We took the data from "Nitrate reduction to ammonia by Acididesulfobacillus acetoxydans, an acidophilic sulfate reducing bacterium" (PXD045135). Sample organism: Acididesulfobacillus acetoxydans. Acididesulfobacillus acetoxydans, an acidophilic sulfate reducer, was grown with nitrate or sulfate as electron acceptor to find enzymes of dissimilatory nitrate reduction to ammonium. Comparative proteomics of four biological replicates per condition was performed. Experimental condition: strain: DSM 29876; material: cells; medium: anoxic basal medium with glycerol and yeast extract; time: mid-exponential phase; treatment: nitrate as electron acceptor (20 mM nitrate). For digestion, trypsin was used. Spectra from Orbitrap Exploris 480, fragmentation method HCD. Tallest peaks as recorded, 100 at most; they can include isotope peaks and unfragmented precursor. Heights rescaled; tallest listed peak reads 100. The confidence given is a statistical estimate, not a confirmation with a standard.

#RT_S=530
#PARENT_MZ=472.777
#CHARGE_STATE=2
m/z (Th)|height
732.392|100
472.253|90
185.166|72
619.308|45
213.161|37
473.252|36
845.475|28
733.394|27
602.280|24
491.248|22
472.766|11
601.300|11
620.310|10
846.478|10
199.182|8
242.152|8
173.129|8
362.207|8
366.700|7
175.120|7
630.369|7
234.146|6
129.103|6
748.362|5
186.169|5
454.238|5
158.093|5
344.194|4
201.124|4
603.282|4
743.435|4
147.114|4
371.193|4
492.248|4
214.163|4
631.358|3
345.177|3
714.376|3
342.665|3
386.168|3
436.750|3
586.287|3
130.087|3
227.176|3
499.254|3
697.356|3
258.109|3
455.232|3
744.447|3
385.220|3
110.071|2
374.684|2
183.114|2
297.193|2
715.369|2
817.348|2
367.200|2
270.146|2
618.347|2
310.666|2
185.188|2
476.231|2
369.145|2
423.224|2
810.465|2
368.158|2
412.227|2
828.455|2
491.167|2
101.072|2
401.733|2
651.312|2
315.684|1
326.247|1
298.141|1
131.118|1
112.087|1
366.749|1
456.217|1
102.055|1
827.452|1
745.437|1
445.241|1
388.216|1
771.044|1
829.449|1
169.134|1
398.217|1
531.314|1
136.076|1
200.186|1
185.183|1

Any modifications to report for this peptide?
No, none to report.

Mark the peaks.
147.114 is y1, 234.146 is y2, 362.207 is y3, 491.248 is y4, 619.308 is y5, 732.392 is y6, 366.700 is y6++, 845.475 is y7, 213.161 is b2, 326.247 is b3, 129.103 is y1-H2O, 130.087 is y1-NH3, 344.194 is y3-H2O, 345.177 is y3-NH3, 601.300 is y5-H2O, 602.280 is y5-NH3, 714.376 is y6-H2O, 715.369 is y6-NH3, 828.455 is y7-NH3, 185.166 is a2, 199.182 is LI-CO internal, 227.176 is LI internal, 242.152 is IQ internal, 258.109 is QE internal, 368.158 is QEQ-H2O internal, 371.193 is IQE internal, 386.168 is QEQ internal, 499.254 is IQEQ internal, 101.072 is Q immonium, 102.055 is E immonium, 186.169 is a2 M+1, 200.186 is LI-CO internal M+1, 214.163 is b2 M+1, 367.200 is y6++ M+1, 492.248 is y4 M+1, 603.282 is y5-NH3 M+1, 620.310 is y5 M+1, 733.394 is y6 M+1, 846.478 is y7 M+1

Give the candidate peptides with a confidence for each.
VLIQEQSK [99%]